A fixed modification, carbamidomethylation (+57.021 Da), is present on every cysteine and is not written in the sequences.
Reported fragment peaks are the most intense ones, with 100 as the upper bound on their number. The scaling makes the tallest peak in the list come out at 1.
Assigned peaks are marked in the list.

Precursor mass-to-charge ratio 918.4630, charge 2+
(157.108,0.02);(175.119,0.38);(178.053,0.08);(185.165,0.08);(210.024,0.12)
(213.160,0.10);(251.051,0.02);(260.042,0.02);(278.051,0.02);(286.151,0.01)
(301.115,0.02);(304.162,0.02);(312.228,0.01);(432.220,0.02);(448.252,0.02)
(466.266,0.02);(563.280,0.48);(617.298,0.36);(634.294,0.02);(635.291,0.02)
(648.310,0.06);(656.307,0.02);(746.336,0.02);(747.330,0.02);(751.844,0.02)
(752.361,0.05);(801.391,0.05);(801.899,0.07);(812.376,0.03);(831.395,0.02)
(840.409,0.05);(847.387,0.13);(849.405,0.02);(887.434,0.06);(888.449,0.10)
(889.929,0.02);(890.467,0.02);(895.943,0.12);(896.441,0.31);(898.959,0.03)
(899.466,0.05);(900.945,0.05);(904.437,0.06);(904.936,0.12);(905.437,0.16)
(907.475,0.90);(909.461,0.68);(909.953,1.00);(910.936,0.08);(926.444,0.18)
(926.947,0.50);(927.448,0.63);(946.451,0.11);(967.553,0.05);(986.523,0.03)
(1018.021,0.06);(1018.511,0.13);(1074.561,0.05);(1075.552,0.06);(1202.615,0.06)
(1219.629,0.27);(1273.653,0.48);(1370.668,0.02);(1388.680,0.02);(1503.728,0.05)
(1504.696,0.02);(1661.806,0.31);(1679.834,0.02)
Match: no reliable match

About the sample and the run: The material is from Homo sapiens. HEK293T cells co-transfected (PEI); NP-40 lysis; anti-FLAG (or anti-MYC) immunoprecipitation; urea elution; LC-MS/MS on Q Exactive; Proteome Discoverer searches including GlyGly (ubiquitin remnant) and phospho modifications. Sample conditions: strain: HEK293T; material: cells; genotype: FLAG-KAP1 overexpression. The peptides result from digestion with trypsin. Measured on Q Exactive (HCD).